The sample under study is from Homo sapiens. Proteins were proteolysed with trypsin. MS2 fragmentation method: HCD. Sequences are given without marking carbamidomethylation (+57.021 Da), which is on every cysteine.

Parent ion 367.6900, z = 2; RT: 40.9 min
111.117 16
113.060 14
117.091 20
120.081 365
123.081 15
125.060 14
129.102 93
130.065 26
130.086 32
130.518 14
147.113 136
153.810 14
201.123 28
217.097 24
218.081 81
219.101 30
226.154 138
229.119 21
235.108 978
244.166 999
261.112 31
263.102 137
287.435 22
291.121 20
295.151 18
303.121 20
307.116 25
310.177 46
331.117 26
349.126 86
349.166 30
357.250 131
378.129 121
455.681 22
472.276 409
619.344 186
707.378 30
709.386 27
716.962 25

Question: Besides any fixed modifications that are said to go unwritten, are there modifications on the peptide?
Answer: Yes, the peptide bears deamidation on N1.

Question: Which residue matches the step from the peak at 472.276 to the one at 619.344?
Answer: Observed difference: 147.068. Matching residue: phenylalanine (F). Residue mass: 147.068.

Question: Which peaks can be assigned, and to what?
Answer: [(147.11, "y1 +K"), (244.17, "y2 +P"), (357.25, "y3 +I"), (472.28, "y4 +D"), (619.34, "y5 +F"), (310.18, "y5^2+"), (263.10, "b2 +N[Deamidated]F"), (378.13, "b3 +D"), (129.10, "y1-18"), (130.09, "y1-17"), (226.15, "y2-18"), (235.11, "a2"), (201.12, "DI-28 internal"), (229.12, "DI internal"), (120.08, "imm. F")]

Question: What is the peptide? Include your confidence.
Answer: N[Deamidated]FDIPK, very high, 99%

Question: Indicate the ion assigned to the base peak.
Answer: You are looking at y2 at m/z 244.166, which corresponds to the last 2 residues (PK), charge 1+.

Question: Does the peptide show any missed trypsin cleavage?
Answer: There are none.

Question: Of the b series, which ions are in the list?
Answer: b2 and b3.

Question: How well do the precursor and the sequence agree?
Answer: Compared with the calculated m/z (367.6896), the error amounts to +1.1 ppm.